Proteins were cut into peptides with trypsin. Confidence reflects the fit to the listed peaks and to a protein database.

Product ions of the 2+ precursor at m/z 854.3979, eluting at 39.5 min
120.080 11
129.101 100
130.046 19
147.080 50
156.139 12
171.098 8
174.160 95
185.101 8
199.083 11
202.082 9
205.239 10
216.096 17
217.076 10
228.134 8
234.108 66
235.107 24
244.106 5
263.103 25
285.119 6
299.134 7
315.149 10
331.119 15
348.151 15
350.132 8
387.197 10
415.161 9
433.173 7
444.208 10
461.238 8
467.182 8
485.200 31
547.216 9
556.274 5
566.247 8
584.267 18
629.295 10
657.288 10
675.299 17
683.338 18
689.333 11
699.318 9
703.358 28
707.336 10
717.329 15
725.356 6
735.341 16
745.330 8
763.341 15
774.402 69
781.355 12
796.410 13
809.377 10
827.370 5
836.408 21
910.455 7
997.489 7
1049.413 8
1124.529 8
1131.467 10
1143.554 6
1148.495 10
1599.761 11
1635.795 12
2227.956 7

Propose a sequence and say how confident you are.
#1 DFSTNPNSADVVLNSQ: 0.99

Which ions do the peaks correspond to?
immonium F = 120.08; y2-18 = 216.10; y2 = 234.11; a2 = 235.11; b2 = 263.10; internal-PNS = 299.13; y3-17 = 331.12; y3 = 348.15; b3 = 350.13; b4-18 = 433.17; y4-17 = 444.21; y4 = 461.24; internal-PNSAD = 485.20; b5-18 = 547.22; internal-PNSADV = 584.27; y7 = 774.40; b10 = 1049.41; b11-17 = 1131.47; y11 = 1143.55; b11 = 1148.50

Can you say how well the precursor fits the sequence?
The computed m/z is 854.3947; the error is therefore +3.8 ppm.

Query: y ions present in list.
y2, y3, y4, y7 and y11.

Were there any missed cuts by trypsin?
No missed cleavages.

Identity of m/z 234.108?
Assignment for m/z 234.108: y2, i.e. the last 2 residues (SQ), charge 1+.